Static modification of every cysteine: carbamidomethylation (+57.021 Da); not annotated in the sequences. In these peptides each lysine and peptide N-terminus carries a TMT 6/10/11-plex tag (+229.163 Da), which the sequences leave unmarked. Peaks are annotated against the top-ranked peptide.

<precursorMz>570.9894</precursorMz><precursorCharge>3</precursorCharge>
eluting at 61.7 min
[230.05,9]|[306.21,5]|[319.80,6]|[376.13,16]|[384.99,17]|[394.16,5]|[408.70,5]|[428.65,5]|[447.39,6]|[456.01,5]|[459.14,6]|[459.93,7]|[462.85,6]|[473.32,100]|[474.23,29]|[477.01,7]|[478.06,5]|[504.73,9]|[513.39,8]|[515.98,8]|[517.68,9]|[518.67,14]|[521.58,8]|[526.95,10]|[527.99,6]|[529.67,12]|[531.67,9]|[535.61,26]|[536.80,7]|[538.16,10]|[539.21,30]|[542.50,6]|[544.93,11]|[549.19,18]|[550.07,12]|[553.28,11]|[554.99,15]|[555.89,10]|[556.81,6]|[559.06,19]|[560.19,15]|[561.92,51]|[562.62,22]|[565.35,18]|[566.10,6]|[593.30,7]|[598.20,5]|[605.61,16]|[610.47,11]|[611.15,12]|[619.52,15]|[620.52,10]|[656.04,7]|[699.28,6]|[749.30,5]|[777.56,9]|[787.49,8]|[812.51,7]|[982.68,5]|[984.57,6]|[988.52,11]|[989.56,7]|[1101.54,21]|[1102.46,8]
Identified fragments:
m/z 473.32: y2 +PK
m/z 610.47: y3 +H
m/z 462.85: y6^2 +SNI
m/z 787.49: b5
m/z 394.16: b5^2
m/z 988.52: b7 +SN
m/z 1101.54: b8 +I
m/z 565.35: precursor-H2O^3
m/z 474.23: y2 isotope
m/z 989.56: b7 isotope
m/z 1102.46: b8 isotope
Candidates:
- ENNTVSNIHPK [very high]
Modifications: only the fixed ones | Formula: C68[13C]8H125N19[15N]2O23 | Calculated mass: 1709.9466 Da | Bonds covered: 4 of 10 | Protein's organism: Homo sapiens | Order taken from the database: E1-V5, S6-N7, P10-K11

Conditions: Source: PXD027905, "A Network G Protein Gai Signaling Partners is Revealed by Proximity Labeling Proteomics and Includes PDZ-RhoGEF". Sampled organism(s): Homo sapiens. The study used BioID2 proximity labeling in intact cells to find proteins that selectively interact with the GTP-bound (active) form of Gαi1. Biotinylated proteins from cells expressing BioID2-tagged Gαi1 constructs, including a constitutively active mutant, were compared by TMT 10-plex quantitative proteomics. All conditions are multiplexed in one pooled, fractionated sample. The peptides result from digestion with trypsin. Run on Orbitrap Fusion, fragmented with CID. MS2 resolution: low (0.5 m/z tolerance).